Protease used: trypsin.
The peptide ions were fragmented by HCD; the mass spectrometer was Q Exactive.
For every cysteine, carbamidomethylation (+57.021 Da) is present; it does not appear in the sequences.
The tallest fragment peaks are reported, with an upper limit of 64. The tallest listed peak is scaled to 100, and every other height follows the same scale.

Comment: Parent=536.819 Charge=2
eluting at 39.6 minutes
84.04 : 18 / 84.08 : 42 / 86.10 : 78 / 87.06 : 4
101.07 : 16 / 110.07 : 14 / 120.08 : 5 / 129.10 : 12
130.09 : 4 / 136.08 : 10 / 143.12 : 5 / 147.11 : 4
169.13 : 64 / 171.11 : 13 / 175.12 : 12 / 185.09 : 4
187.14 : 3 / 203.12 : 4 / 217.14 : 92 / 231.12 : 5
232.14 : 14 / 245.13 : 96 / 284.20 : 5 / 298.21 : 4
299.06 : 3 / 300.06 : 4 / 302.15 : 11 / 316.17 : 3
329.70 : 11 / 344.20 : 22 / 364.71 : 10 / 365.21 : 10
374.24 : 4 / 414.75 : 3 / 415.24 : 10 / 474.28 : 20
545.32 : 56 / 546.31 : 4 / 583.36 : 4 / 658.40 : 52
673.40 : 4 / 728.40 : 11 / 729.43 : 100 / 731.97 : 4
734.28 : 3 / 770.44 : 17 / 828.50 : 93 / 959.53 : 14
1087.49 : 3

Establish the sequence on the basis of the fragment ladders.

The precursor's neutral mass is 1071.623 Da, given m/z 536.819 and charge 2+.

For the y series, read from the C-terminus and start from water plus a proton (19.018):
y1 175.12: +156.10 = R
y2 232.14: +57.02 = G
y(n) 474.28: +242.14 = a mass that would fit E + L/I, or K + N
y(n) 545.32: +71.04 = A
y(n) 658.40: +113.08 = L/I
y(n) 729.43: +71.03 = A
y(n) 828.50: +99.07 = V
Taking the last y ion from MH+ leaves 244.13 = a mass that would fit F + P, or L/I + M

b series, reading in from the N-terminus, initial value a proton (1.007):
b2 245.13: +244.12 = a mass that would fit F + P, or L/I + M
b3 344.20: +99.07 = V
b4 415.24: +71.04 = A

Partial sequence: (244.12 Da)VALA(242.14 Da)GR. L = Leu or Ile.

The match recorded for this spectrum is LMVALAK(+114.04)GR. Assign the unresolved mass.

244.12 Da is LM, whose residues add up to 244.125.
242.14 Da is K(+114.04), whose residues add up to 242.138.
The whole peptide comes to 1071.622 Da, against 1071.623 measured.

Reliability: 0.99
Explained peaks: 86.10: imm(L/I) | 143.12: VA-28 internal | 171.11: VA internal | 175.12: y1 | 203.12: MV-28 internal | 217.14: a2 | 231.12: MV internal | 232.14: y2 | 245.13: b2 | 284.20: VAL internal | 302.15: MVA internal | 329.70: y5^2 | 344.20: b3 | 414.75: y7^2 | 415.24: b4 | 474.28: y3 | 545.32: y4 | 658.40: y5 | 729.43: y6 | 828.50: y7